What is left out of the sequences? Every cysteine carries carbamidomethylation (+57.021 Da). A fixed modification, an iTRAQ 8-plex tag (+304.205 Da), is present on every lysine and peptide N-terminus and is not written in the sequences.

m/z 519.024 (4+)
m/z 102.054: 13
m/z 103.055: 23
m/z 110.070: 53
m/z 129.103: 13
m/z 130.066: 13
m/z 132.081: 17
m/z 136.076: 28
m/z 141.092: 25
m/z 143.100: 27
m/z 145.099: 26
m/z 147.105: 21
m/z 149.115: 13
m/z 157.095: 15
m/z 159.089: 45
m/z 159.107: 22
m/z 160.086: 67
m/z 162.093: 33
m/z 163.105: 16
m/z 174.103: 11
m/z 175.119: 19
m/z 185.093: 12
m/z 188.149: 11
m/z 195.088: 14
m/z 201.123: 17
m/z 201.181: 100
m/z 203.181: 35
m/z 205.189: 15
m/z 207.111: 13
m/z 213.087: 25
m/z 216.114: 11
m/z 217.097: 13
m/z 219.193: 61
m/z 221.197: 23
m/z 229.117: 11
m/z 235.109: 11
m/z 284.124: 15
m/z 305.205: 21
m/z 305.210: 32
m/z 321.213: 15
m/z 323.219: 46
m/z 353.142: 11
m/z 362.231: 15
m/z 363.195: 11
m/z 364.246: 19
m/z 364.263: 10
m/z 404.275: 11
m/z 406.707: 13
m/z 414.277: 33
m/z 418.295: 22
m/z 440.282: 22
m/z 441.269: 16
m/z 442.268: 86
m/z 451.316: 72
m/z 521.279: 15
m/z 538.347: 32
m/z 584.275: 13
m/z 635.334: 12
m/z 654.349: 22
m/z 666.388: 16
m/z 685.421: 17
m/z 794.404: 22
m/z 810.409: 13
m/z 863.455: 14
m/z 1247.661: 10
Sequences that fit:
1) HPDASVNFSEFSK, 95%
Mods: only the fixed ones
Matched intensity: 28%
Bonds covered: 7 of 12
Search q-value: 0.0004
Fragment matches: E immonium 102.05; H immonium 110.07; PDA internal 284.12; cleaved tag 305.21; b(4)++ 363.20; b(5)++ 406.71; a(1) 414.28; b(1) 442.27; y(1) 451.32; y(2) 538.35; b(3) 654.35; y(3) 685.42; b(5)-H2O 794.40

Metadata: Biological source: Mus musculus. For digestion, trypsin was used. Instrument used: TripleTOF 5600.